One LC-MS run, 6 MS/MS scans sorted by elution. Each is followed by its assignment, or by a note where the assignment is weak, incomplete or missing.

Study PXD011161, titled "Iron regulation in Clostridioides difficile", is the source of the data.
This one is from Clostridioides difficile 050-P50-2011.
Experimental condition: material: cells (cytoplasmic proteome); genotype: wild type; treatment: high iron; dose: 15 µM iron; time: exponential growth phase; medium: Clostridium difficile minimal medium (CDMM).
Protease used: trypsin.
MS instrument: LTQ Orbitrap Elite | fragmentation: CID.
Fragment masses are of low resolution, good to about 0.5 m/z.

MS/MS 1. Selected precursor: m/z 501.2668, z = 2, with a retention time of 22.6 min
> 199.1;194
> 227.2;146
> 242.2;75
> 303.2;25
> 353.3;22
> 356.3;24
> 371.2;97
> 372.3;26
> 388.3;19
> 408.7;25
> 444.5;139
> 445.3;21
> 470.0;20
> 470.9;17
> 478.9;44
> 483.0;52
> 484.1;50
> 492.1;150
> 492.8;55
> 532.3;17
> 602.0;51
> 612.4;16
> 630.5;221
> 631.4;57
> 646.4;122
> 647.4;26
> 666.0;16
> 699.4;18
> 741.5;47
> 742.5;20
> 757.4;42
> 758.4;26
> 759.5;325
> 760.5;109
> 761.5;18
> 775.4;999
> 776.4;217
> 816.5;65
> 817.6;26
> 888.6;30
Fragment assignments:
y3	303.2
y6	646.4
y7	775.4
y8	888.6
b2	227.2
b3	356.3
b6	699.4
y7-H2O	757.4
a2	199.1
precursor-H2O++	492.1
y6 iso1	647.4
y7 iso1	776.4
Suggested sequence: LIENNN(+0.98)GVK (probable) / LIENN(+0.98)NGVK (unlikely)
Bond coverage: 4 of 8 | Order taken from the database: N4-N6, G7-K9

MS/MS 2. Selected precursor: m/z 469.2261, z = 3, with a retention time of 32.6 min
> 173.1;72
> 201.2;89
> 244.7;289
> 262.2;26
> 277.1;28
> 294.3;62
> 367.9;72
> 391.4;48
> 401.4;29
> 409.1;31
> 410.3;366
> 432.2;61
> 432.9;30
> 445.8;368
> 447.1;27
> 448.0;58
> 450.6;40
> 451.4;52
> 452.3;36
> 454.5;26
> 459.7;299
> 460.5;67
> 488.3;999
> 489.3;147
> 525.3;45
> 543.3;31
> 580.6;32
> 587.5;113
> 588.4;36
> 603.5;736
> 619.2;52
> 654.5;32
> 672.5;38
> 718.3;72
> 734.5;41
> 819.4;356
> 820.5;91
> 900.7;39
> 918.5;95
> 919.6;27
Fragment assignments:
y2	262.2
y3	391.4
y4	488.3
y4++	244.7
y5	587.5
y5++	294.3
y6	734.5
y6++	367.9
y11++	603.5
b2	201.2
b6	543.3
b7	672.5
b8	819.4
b8++	410.3
b9	918.5
b9++	459.7
b6-H2O	525.3
b7-H2O	654.5
b8-H2O++	401.4
y4 iso1	489.3
y5 iso1	588.4
b8 iso1	820.5
b9 iso1	919.6
Suggested sequence: TVN(+0.98)GAVEM(+15.99)VPESR (probable)
Bond coverage: 7 of 12 | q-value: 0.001 | Order taken from the database: T1-V2, N3-V6, S12-R13

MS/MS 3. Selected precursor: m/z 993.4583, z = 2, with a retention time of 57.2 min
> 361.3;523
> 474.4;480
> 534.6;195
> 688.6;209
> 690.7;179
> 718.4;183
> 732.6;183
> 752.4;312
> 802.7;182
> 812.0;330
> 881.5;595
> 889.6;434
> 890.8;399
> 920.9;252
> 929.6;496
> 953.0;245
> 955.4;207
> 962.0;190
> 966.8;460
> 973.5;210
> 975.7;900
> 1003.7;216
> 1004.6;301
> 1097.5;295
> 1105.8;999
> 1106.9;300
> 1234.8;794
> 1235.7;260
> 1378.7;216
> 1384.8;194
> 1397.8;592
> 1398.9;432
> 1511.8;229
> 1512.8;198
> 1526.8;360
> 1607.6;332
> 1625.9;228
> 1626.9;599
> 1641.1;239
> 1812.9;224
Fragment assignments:
y3	361.3
y4	474.4
y6	688.6
y7	802.7
y8	889.6
y9	1004.6
y10	1105.8
y11	1234.8
y12	1397.8
y13	1526.8
y15++	929.6
b6	752.4
b7	881.5
b9	1097.5
b14	1625.9
y12-H2O++	690.7
y10 iso1	1106.9
y11 iso1	1235.7
y12 iso1	1398.9
Suggested sequence: GAW(+31.99)LEYETDSNDVISVR (probable)
Bond coverage: 11 of 16 | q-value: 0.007 | Order taken from the database: G1-A2, W3-L4, D12-V13, S15-R17

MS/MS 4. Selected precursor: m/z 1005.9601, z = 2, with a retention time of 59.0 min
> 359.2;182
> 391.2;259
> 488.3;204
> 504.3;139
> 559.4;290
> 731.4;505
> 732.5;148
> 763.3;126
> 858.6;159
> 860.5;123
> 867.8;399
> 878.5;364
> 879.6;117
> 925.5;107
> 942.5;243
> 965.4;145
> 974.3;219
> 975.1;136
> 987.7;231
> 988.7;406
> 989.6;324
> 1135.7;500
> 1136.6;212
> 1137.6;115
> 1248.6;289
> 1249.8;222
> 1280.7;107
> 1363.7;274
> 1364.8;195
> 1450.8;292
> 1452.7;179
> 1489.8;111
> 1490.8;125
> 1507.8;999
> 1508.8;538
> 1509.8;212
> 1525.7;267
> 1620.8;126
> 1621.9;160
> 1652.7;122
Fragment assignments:
y3	359.2
y4	488.3
y5	559.4
y7	731.4
y8	878.5
y10	1135.7
y11	1248.6
y12	1363.7
y13	1450.8
y14	1507.8
y15	1620.8
y16++	867.8
b3	391.2
b4	504.3
b7	763.3
b11	1280.7
b13	1452.7
b15	1652.7
y8-H2O	860.5
y14-H2O	1489.8
y14-NH3	1490.8
b8-H2O or y16-H2O++	858.6
y7 iso1	732.5
y8 iso1	879.6
y10 iso1	1136.6
y11 iso1	1249.8
y12 iso1	1364.8
y14 iso1	1508.8
Suggested sequence: NM(+31.99)LLGSDLEQM(+15.99)GDAELAR (probable)
Bond coverage: 12 of 17 | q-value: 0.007 | Order taken from the database: N1-M2, E9-Q10, G12-D13, L16-R18

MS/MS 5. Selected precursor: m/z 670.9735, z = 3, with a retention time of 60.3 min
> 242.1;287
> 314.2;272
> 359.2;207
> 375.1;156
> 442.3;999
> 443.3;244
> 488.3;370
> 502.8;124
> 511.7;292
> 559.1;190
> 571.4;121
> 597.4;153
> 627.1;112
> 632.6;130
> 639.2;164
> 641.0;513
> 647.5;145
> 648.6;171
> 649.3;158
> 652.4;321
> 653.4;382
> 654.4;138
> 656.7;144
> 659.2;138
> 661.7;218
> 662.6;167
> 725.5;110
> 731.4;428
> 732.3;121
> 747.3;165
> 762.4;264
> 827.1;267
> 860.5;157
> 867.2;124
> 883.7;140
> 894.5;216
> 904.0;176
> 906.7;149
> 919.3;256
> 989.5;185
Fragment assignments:
y3	359.2
y7	731.4
y8	894.5
y9++	511.7
b3	375.1
b7	747.3
b8	860.5
b9	989.5
b11++	641.0
b15++	827.1
b16++	883.7
y4 or b4	488.3
y14++ or b14++	762.4
y7 iso1	732.3
Suggested sequence: NM(+15.99)LLGSDLEQM(+31.99)GDAELAR (probable)
Bond coverage: 8 of 17 | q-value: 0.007 | Order taken from the database: N1-L3, L4-D7, G12-E15, A17-R18

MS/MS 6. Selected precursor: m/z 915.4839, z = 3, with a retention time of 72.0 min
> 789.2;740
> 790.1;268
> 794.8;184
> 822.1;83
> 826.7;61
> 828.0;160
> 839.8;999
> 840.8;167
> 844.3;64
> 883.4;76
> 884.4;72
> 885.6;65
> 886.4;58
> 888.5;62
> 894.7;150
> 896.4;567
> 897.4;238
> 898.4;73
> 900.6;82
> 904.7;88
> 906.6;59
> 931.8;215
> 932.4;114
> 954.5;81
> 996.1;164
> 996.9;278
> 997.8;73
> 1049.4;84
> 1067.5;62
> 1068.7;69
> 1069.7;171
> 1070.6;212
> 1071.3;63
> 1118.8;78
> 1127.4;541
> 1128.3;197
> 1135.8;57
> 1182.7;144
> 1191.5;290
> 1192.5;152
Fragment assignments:
y10	1068.7
y16++	839.8
y18++	931.8
y19++	996.1
y20++	1069.7
y21++	1127.4
y22++	1191.5
b7	883.4
b9	1067.5
b9-H2O	1049.4
y15++ or b14++	789.2
y17++ or b16++	896.4
y9 or b8	954.5
Suggested sequence: M(+31.99)TVQDM(+15.99)EAITPQALVNIRPVSAAIK (unlikely)